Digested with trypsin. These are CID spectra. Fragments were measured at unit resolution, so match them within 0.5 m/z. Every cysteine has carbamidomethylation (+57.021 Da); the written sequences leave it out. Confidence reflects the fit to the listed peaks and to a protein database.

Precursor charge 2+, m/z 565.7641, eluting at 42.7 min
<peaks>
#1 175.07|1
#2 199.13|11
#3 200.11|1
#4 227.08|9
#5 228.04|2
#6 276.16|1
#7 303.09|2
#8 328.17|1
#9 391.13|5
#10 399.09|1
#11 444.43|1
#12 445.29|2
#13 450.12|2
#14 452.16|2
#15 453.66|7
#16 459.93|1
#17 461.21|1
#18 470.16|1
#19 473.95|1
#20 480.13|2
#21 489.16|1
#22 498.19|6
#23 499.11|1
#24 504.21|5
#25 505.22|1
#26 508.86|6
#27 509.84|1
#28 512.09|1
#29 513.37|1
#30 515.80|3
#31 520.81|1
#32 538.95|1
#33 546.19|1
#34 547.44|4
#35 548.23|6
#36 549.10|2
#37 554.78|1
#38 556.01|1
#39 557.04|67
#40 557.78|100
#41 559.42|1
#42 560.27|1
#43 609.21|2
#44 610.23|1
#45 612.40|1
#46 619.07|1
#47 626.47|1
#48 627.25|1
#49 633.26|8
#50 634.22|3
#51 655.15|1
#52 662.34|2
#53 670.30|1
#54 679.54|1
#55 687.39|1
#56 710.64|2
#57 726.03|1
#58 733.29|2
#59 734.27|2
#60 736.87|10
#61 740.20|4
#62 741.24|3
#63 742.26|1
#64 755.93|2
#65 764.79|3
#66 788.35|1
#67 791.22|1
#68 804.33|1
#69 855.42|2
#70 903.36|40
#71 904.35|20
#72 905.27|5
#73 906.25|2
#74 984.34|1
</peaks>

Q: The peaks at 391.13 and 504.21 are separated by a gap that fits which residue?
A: Subtraction gives 113.08, which matches the residue mass of leucine or isoleucine (L/I) (113.08).

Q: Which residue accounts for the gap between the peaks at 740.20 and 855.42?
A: The observed gap, 115.22, agrees with the residue mass of aspartate (D), 115.03.

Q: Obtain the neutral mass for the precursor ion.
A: (m/z − 1.00728) × 2 = 1129.514 Da.

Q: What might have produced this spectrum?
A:
#1 [-17.0265]-QIDGTELDEK | 0.99

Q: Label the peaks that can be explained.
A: 391.13 -> y3 | 504.21 -> y4 | 633.26 -> y5 | 453.66 -> y8^2+ | 498.19 -> b5 | 740.20 -> b7 | 855.42 -> b8 | 609.21 -> b6-H2O | 557.04 -> precursor-H2O^2+ | 499.11 -> b5 isotope | 505.22 -> y4 isotope | 634.22 -> y5 isotope | 741.24 -> b7 isotope